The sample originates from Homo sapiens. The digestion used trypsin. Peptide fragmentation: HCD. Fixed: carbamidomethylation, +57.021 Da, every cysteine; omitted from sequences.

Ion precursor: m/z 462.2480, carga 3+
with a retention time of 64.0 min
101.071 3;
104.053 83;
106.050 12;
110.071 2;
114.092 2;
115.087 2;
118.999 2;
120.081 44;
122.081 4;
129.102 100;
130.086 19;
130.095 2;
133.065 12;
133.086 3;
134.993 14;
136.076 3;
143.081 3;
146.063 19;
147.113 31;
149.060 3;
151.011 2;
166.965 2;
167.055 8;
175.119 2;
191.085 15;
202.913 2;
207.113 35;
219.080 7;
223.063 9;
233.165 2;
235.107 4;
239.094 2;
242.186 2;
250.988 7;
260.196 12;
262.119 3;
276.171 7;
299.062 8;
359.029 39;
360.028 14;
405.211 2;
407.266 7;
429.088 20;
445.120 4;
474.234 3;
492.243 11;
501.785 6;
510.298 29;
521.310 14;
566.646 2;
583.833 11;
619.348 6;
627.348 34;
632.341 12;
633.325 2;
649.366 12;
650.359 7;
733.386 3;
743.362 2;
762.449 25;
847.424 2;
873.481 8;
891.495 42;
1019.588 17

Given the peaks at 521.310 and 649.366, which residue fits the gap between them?
The spacing of 128.056 matches glutamine (Q), whose residue mass is 128.059.

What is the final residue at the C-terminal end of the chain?
Lysine [K].

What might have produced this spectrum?
MSFKELQNFLK
Posterior probability: 99%
Other possibilities: -

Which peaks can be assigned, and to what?
147.113 y(1) +K, 260.196 y(2) +L, 407.266 y(3) +F, 521.310 y(4) +N, 649.366 y(5) +Q, 762.449 y(6) +L, 891.495 y(7) +E, 1019.588 y(8) +K, 510.298 y(8) 2+, 583.833 y(9) 2+ +F, 627.348 y(10) 2+ +S, 219.080 b(2) +MS, 129.102 y(1)-H2O, 130.086 y(1)-NH3, 242.186 y(2)-H2O, 632.341 y(5)-NH3, 873.481 y(7)-H2O, 501.785 y(8)-NH3 2+, 191.085 a(2), 207.113 int. SF-CO, 235.107 int. SF, 262.119 int. NF, 276.171 int. FK, 405.211 int. FKE, 492.243 int. SFKE, 101.071 imm(Q), 104.053 imm(M), 120.081 imm(F)

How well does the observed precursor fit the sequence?
The m/z should be 462.2480 in theory, so the error is +0.1 ppm.